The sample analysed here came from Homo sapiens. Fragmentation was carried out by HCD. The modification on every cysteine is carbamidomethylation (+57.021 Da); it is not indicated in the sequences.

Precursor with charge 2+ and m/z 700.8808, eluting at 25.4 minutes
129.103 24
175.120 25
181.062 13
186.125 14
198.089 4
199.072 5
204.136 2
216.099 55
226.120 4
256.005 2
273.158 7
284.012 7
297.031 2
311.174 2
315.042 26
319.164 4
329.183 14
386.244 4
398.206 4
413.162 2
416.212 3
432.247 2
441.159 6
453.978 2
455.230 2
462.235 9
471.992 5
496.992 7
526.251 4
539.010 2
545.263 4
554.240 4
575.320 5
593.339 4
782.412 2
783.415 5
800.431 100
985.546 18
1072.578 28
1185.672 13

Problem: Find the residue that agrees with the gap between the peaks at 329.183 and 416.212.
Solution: The interval measures 87.029 and matches serine (S), residue mass 87.032.

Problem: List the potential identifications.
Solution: SQLSGKPQLTADR [99%]

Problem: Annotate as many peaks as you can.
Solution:
175.120 y1
462.235 y4
575.320 y5
800.431 y7
985.546 y9
1072.578 y10
1185.672 y11
593.339 y11^2
216.099 b2
329.183 b3
416.212 b4
782.412 y7-H2O
783.415 y7-NH3
198.089 b2-H2O
199.072 b2-NH3
311.174 b3-H2O
398.206 b4-H2O
455.230 b5-H2O
186.125 internal GK
226.120 internal PQ
273.158 internal SGK
386.244 internal LSGK

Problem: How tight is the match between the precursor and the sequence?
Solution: The deviation from the calculated m/z of 700.8782 is +3.6 ppm.

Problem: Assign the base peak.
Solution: Identity of m/z 800.431: y7 - the last 7 residues (PQLTADR), charge 1+.

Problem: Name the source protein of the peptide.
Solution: Golgi-associated RAB2 interactor protein 1A (GARIN1A, Q6NXP2), residues 233 to 245.

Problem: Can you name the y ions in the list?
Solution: y1, y4, y5, y7, y9, y10 and y11.